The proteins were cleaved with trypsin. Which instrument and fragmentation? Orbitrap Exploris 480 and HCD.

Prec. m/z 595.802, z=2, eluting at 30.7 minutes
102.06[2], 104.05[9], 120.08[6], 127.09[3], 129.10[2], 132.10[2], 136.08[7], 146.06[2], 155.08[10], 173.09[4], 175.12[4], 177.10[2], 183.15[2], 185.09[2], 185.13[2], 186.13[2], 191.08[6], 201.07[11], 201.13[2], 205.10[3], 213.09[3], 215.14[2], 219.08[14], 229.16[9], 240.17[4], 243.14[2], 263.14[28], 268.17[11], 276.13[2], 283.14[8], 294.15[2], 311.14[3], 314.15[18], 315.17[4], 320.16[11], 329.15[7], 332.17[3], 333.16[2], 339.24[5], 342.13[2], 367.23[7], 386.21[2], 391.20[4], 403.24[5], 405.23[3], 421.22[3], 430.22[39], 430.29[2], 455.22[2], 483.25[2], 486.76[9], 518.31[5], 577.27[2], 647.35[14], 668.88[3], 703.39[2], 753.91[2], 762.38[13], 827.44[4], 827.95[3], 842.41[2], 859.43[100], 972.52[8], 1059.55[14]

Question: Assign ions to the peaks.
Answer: 102.06 -> Imm-E, 104.05 -> Imm-M, 175.12 -> y1, 191.08 -> a2, 201.07 -> b2-H2O, 201.13 -> internal SL, 219.08 -> b2, 314.15 -> b3-H2O, 315.17 -> y5-H2O^2+, 332.17 -> b3, 342.13 -> internal PDE, 405.23 -> y3, 421.22 -> y7-H2O^2+, 430.22 -> y7^2+, 455.22 -> internal LPDE, 486.76 -> y8^2+, 518.31 -> y4, 647.35 -> y5, 762.38 -> y6, 842.41 -> y7-NH3, 859.43 -> y7, 972.52 -> y8, 1059.55 -> y9

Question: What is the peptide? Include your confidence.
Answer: MSLPDELMVR [very high, 99%]